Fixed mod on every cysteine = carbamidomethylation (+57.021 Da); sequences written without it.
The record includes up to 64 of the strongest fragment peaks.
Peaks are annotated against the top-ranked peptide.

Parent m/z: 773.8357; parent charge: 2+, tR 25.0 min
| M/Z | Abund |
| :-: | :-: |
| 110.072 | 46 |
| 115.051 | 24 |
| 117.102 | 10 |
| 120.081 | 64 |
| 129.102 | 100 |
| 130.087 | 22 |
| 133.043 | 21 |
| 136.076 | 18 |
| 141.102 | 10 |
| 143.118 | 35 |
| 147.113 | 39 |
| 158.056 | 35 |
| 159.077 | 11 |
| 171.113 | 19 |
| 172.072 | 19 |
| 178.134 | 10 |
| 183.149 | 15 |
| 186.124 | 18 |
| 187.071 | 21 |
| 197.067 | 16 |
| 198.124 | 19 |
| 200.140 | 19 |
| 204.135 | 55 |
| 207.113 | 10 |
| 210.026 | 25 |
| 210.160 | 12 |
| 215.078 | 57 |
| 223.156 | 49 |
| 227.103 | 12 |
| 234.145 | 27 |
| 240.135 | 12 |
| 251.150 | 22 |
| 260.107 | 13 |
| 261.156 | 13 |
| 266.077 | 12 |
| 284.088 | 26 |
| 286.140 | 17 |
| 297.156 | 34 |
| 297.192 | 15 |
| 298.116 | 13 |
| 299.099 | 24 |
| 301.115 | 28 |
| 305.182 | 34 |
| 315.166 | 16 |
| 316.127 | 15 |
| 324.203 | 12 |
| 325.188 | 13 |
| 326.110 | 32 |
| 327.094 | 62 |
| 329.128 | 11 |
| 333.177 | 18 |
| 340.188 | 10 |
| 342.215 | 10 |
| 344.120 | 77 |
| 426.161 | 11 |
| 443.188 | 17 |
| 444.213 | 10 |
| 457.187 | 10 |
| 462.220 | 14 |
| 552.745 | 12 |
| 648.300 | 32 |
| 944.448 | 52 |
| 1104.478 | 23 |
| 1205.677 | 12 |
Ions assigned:
147.11: y1 +K
204.14: y2 +G
333.18: y3 +E
462.22: y4 +E
648.30: y5 +W
944.45: y8 +PAQ
1104.48: y9 +C
552.75: y9++
158.06: b1 +(+43.01)-N
215.08: b2 +G
344.12: b3 +E
443.19: b4 +V
129.10: y1-H2O
130.09: y1-NH3
186.12: y2-H2O
315.17: y3-H2O
444.21: y4-H2O
197.07: b2-H2O
326.11: b3-H2O
327.09: b3-NH3
426.16: b4-NH3
316.13: a3
286.14: int(GEV)
297.16: int(PAQ)
329.13: int(CPA)
457.19: int(CPAQ)
133.04: immonium C(cam)
Assignment: (+43.01)-NGEVCPAQWEEGK - 70% / something unlisted - 30%

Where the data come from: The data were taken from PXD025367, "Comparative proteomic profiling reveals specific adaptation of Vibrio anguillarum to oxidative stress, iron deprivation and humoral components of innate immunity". Sample origin: Vibrio anguillarum. Digestion protease: trypsin. Mass spectrometer Q Exactive, fragmentation HCD.